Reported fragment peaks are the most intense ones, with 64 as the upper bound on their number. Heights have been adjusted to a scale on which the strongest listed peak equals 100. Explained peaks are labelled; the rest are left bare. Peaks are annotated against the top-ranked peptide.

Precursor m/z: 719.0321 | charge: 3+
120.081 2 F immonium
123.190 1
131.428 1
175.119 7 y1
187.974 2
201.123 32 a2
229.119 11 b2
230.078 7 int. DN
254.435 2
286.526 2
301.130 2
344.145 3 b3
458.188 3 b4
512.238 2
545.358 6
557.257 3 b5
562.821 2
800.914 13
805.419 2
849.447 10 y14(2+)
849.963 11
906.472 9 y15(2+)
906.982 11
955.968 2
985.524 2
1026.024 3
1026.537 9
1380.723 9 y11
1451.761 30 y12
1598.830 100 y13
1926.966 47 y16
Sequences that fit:
#1 DLDNVFASYQQLTDTLRR	probable
Mods: none
Calculated mass: 2154.0705 Da
Backbone bonds with an ion: 7 of 17
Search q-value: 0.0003
Taxon: Trichoplusia ni

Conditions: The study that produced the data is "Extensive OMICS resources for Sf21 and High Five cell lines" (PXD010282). Species in the dataset: Spodoptera frugiperda and Trichoplusia ni. Sample conditions: strain: High Five; material: cells; extract: tryptic peptides, high pH reversed-phase prefractionated; method: MaxQuant Andromeda peak list, HCD FTMS. Proteolysis was carried out with trypsin. The software merged each recognised isotope cluster into one peak at charge 1.